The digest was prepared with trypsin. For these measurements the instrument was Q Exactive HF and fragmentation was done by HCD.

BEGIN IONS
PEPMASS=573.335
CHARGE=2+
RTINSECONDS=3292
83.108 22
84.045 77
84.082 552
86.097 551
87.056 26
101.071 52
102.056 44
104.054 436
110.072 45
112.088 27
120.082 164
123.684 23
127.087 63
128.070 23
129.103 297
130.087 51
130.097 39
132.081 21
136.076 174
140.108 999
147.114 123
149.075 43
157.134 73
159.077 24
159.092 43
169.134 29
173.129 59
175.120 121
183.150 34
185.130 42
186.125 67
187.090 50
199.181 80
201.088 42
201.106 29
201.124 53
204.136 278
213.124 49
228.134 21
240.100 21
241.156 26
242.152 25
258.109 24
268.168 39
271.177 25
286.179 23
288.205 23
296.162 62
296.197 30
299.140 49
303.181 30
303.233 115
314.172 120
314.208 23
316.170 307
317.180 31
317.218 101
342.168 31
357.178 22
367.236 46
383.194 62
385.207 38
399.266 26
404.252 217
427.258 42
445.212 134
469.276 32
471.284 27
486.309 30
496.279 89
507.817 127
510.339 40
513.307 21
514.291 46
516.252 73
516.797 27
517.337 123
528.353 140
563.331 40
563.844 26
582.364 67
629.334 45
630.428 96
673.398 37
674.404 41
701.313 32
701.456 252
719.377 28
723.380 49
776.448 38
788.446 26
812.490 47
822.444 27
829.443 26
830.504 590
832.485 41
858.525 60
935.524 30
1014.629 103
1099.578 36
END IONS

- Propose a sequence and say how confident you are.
  MK[+56.0262]EALLSIGK - 0.90

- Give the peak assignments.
  147.114 = y(1)+ +K, 204.136 = y(2)+ +G, 317.218 = y(3)+ +I, 404.252 = y(4)+ +S, 517.337 = y(5)+ +L, 630.428 = y(6)+ +L, 701.456 = y(7)+ +A, 830.504 = y(8)+ +E, 1014.629 = y(9)+ +K[+56.0262], 507.817 = y(9)++, 316.170 = b(2)+ +MK[+56.0262], 445.212 = b(3)+ +E, 516.252 = b(4)+ +A, 629.334 = b(5)+ +L, 829.443 = b(7)+ +LS, 129.103 = y(1)-H2O+, 130.087 = y(1)-NH3+, 186.125 = y(2)-H2O+, 812.490 = y(8)-H2O+, 299.140 = b(2)-NH3+, 157.134 = AL-CO internal, 173.129 = LS-CO internal, 185.130 = AL internal, 201.088 = EA internal, 201.124 = LS internal, 286.179 = K[+56.0262]E-CO internal, 296.162 = K[+56.0262]E-H2O internal, 296.197 = LLS-H2O internal, 314.172 = K[+56.0262]E internal, 314.208 = LLS internal, 385.207 = K[+56.0262]EA internal, 427.258 = EALL internal, 84.045 = immonium E-H2O, 84.082 = immonium K-NH3, 86.097 = immonium L/I, 102.056 = immonium E, 104.054 = immonium M

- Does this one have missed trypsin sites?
  Zero missed sites.

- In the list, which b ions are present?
  b2, b3, b4, b5 and b7.